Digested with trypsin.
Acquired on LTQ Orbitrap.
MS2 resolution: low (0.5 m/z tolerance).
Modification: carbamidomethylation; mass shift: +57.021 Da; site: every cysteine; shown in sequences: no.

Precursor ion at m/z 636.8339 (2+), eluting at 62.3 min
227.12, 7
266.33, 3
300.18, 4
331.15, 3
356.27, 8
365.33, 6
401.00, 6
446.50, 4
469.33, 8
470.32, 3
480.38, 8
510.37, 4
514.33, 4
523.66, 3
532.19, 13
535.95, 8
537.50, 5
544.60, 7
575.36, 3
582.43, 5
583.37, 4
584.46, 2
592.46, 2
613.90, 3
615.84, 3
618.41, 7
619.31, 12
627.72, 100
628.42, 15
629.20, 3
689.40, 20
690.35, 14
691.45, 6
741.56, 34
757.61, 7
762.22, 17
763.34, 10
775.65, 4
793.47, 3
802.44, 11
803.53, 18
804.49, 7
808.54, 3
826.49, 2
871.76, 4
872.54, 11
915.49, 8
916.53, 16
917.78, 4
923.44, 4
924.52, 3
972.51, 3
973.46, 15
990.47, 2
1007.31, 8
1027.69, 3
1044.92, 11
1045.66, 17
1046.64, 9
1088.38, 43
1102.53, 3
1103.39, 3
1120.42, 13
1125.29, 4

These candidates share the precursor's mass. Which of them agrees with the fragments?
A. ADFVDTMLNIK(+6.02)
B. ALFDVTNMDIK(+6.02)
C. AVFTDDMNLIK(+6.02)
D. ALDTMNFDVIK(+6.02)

Select D (ALDTMNFDVIK(+6.02)). Count of matched b and y ions: 4 for A, 6 for B, 4 for C and 15 for D.

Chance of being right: 99%
Identified fragments:
266.33 y2
300.18 b3
365.33 y3
480.38 y4
514.33 b5-H2O
532.19 b5
627.72 precursor-H2O++
741.56 y6
793.47 b7
872.54 y7
973.46 y8
990.47 b9-NH3
1007.31 b9
1088.38 y9
1102.53 b10-H2O
1103.39 b10-NH3
1120.42 b10